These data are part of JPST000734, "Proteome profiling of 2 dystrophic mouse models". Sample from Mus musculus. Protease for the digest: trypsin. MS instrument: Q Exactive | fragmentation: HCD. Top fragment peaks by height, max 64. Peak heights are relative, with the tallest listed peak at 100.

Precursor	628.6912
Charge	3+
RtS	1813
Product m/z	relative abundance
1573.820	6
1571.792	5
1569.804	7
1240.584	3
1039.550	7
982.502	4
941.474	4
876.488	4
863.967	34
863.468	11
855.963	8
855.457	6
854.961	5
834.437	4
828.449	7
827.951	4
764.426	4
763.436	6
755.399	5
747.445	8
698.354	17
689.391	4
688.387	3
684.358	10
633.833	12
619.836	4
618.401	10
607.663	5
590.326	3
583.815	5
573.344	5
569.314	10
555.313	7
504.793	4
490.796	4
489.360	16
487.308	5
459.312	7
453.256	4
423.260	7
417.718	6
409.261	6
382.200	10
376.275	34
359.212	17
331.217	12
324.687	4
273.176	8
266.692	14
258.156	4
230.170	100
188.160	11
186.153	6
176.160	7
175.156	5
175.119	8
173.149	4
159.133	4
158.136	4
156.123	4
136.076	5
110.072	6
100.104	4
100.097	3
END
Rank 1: no reliable match
Precursor neutral mass: 1883.052 Da